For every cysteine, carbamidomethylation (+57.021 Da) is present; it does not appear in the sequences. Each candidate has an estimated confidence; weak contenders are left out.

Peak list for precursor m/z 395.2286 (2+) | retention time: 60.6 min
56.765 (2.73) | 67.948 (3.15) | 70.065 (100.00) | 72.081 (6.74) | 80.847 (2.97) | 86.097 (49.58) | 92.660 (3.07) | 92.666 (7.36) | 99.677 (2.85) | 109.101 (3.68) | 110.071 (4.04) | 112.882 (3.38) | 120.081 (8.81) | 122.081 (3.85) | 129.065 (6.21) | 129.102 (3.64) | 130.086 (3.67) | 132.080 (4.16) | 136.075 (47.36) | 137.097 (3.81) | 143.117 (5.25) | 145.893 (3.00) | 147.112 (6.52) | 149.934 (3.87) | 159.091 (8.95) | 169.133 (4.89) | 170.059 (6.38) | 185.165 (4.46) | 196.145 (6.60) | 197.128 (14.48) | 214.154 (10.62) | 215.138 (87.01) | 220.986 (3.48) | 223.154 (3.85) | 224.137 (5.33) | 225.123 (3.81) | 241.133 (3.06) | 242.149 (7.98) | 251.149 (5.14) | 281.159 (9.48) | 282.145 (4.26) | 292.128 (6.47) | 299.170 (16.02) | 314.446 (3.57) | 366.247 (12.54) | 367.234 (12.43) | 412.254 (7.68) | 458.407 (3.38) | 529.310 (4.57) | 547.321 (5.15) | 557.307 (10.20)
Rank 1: QIGLYPV
ID confidence: fairly high
Mods: none
Molecular formula: C38H60N8O10
Theoretical neutral mass: 788.4432 Da
Precursor mass error: -0.8 ppm
Matched intensity: 68%
Backbone bonds with an ion: 4 of 6
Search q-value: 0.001
Source protein: Polymeric immunoglobulin receptor (PIGR, P01833)
Position in protein: 168-174
Protein's organism: Homo sapiens
Stretches of unproven order: Q1-I2, P6-V7
What each peak is: [(215.138, "y2+"), (242.149, "b2+"), (299.170, "b3+"), (412.254, "b4+"), (197.128, "y2-H2O+"), (224.137, "b2-H2O+"), (225.123, "b2-NH3+"), (281.159, "b3-H2O+"), (282.145, "b3-NH3+"), (557.307, "b5-H2O+"), (214.154, "a2+"), (70.065, "imm P"), (72.081, "imm V"), (86.097, "imm L/I"), (136.075, "imm Y")]

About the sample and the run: The specimen is from Homo sapiens. The sample: material: saliva. Protease used: trypsin. Instrument: Q Exactive; fragmentation: HCD.